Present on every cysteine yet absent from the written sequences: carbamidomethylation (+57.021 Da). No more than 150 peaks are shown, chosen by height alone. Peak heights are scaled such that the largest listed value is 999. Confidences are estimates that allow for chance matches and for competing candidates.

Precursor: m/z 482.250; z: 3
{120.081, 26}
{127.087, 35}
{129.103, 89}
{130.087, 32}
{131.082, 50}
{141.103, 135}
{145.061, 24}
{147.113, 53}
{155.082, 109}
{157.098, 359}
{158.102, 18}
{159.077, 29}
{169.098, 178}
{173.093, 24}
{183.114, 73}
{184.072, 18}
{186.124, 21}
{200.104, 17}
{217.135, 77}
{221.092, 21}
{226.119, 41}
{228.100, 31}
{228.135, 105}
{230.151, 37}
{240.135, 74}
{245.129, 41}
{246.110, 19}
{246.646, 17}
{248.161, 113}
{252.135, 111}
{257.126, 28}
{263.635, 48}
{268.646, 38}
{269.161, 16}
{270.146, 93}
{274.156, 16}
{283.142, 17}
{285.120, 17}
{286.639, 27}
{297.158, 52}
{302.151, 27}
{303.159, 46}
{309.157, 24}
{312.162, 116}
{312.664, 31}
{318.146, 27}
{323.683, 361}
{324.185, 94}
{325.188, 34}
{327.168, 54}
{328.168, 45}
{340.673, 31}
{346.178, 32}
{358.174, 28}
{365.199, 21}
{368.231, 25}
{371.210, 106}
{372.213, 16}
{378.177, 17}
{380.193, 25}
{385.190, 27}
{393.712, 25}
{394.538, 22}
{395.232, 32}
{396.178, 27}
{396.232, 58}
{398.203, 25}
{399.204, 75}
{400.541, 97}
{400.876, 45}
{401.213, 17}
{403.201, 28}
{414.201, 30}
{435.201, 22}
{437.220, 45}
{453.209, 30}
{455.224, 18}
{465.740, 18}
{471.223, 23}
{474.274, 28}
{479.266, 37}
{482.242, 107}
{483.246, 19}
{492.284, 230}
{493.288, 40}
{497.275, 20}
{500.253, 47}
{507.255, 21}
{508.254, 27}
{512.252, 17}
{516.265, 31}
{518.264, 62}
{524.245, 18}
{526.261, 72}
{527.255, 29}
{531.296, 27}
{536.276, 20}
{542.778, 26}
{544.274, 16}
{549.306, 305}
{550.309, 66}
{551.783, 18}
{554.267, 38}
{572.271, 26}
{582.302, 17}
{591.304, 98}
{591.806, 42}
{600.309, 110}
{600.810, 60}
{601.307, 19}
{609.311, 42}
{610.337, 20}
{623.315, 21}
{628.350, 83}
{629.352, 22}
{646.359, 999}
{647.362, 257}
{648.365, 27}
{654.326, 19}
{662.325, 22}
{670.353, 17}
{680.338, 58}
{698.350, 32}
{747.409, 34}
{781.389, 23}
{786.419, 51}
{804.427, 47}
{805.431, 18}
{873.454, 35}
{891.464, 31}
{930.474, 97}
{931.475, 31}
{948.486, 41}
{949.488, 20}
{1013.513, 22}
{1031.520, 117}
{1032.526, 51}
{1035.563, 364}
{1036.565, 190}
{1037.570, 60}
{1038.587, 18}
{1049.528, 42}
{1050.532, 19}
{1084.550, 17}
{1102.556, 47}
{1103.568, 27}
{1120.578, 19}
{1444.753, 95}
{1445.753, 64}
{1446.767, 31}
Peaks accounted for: 120.081 [Imm-F], 127.087 [int(PG-28)], 129.103 [a2], 130.087 [y1-17], 131.082 [int(TG-28)], 141.103 [int(AP-28)], 145.061 [int(GS)], 147.113 [y1], 155.082 [int(PG)], 157.098 [b2], 158.102 [b2 isotope], 159.077 [int(TG)], 169.098 [int(AP)], 173.093 [int(AT)], 217.135 [int(PF-28)], 226.119 [int(GAP)], 228.100 [int(TGS-18)], 228.135 [b3], 230.151 [y2-18], 240.135 [int(APA)], 245.129 [int(PF)], 246.110 [int(TGS)], 246.646 [y4^2], 248.161 [y2], 252.135 [int(PGP)], 270.146 [int(PAT)], 297.158 [int(GAPA)], 302.151 [int(GPF)], 323.683 [y6^2], 324.185 [y6^2 isotope], 327.168 [int(PATG)], 328.168 [int(PFT-18)], 346.178 [int(PFT)], 365.199 [y7-18^2], 393.712 [y8-18^2], 395.232 [y3], 399.204 [int(PGPF)], 403.201 [int(GPFT)], 414.201 [int(PATGS)], 465.740 [y10-18^2], 471.223 [int(PATGSG)], 474.274 [y4-18], 479.266 [b6-18], 492.284 [y4], 493.288 [y4 isotope], 497.275 [b6], 500.253 [int(PGPFT)], 516.265 [y11-18^2], 531.296 [y5-18], 549.306 [y5], 550.309 [y5 isotope], 551.783 [y12-18^2], 600.309 [y13-18^2], 600.810 [y13-18^2 isotope], 601.307 [y13-18^2 2nd isotope], 609.311 [y13^2], 623.315 [b8-18], 628.350 [y6-18], 629.352 [y6-18 isotope], 646.359 [y6], 647.362 [y6 isotope], 648.365 [y6 2nd isotope], 670.353 [a9], 680.338 [b9-18], 698.350 [b9], 747.409 [y7], 781.389 [b10-18], 786.419 [y8-18], 804.427 [y8], 805.431 [y8 isotope], 873.454 [y9-18], 891.464 [y9], 930.474 [y10-18], 931.475 [y10-18 isotope], 948.486 [y10], 949.488 [y10 isotope], 1031.520 [y11-18], 1032.526 [y11-18 isotope], 1049.528 [y11], 1050.532 [y11 isotope], 1102.556 [y12-18], 1103.568 [y12-18 isotope], 1120.578 [y12], 1444.753 [p], 1445.753 [p isotope], 1446.767 [p 2nd isotope]
ID: VGAPATGSGTPGPFTK
Conf.: good
Could also be: n/a
PTMs: none
Theoretical neutral mass: 1443.7358 Da
Bond coverage: 14 of 15
From protein: Chitotriosidase-1 (CHIT1, Q13231)
Measured neutral mass: 1443.728 Da
Residues whose order the peaks leave open: V1-G2

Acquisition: The analysed material came from Homo sapiens. The digest was prepared with trypsin. Fragmentation method: HCD.